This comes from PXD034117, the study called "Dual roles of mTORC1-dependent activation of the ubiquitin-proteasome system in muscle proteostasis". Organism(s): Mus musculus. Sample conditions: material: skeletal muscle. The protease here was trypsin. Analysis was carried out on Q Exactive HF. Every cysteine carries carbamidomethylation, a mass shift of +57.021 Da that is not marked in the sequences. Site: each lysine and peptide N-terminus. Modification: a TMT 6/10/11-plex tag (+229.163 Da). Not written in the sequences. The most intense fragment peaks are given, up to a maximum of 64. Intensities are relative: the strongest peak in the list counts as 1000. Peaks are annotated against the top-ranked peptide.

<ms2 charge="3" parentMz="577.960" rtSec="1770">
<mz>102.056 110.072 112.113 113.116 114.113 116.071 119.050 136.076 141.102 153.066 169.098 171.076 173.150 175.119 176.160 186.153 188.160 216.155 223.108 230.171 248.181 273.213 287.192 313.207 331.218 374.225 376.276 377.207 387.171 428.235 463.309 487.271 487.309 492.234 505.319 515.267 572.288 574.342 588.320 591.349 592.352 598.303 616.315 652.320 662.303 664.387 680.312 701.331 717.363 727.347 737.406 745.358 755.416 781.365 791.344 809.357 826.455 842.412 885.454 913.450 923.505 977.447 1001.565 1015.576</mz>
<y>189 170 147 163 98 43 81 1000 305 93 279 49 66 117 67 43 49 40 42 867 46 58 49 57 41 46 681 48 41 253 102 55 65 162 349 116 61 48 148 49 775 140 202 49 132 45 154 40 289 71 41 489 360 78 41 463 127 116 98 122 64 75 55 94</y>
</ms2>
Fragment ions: 376.276: y1 +K, 505.319: y2 +E, 592.352: y3 +S, 755.416: y4 +Y, 826.455: y5 +A, 923.505: y6 +P, 377.207: b1 +M[+15.9949], 492.234: b2 +D, 680.312: b4 +ST, 809.357: b5 +E, 977.447: b7 +PA, 487.309: y2-H2O, 574.342: y3-H2O, 737.406: y4-H2O, 428.235: b2-CH4SO, 515.267: b3-CH4SO, 616.315: b4-CH4SO, 662.303: b4-H2O, 745.358: b5-CH4SO, 791.344: b5-H2O, 842.412: b6-CH4SO, 913.450: b7-CH4SO, 652.320: a4, 781.365: a5, 141.102: int PA-CO, 169.098: int PA, 102.056: immonium E, 136.076: immonium Y, 230.171: tag ion
Sequence: M[+15.9949]DSTEPAYSEK - 0.99
Mods: oxidation on M1 | Elemental formula: C68[13C]8H120N14[15N]2O27S | Monoisotopic mass: 1730.8439 Da | Share of listed intensity explained: 73% | Bond coverage: 9 of 10 | Organism: Mus musculus